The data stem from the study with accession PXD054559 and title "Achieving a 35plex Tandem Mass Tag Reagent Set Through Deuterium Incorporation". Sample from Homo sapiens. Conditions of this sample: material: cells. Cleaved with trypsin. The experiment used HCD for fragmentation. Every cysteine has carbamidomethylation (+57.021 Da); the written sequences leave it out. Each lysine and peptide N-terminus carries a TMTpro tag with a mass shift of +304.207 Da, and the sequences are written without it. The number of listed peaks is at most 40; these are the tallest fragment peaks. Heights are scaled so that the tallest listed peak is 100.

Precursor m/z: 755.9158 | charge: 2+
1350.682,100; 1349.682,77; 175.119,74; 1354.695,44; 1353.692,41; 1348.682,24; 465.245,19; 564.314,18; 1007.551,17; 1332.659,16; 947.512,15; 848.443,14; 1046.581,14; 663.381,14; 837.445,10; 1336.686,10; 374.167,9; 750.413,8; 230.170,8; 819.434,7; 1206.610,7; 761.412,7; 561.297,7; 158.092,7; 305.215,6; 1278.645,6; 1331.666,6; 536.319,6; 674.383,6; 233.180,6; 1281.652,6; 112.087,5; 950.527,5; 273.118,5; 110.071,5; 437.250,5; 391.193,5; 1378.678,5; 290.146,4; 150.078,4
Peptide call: CVVSSLGITDR, probability 0.99
Elemental formula: C57[13C]7H112N16[15N]2O21S; Theoretical neutral mass: 1509.8146 Da; Matched intensity: 44%; Bond coverage: 10 of 10; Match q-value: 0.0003; From protein: Protein RRP5 homolog (PDCD11, Q14690); Species: Homo sapiens; Measured neutral mass: 1509.817 Da
Peak identities: [(175.12, "y1"), (290.15, "y2"), (391.19, "y3"), (561.30, "y5"), (674.38, "y6"), (761.41, "y7"), (848.44, "y8"), (947.51, "y9"), (1046.58, "y10"), (465.25, "b1"), (564.31, "b2"), (663.38, "b3"), (750.41, "b4"), (837.45, "b5"), (950.53, "b6"), (1007.55, "b7"), (158.09, "y1-NH3"), (273.12, "y2-NH3"), (374.17, "y3-NH3"), (819.43, "b5-H2O"), (437.25, "a1"), (536.32, "a2"), (112.09, "R-NH3 immonium"), (305.22, "cleaved tag")]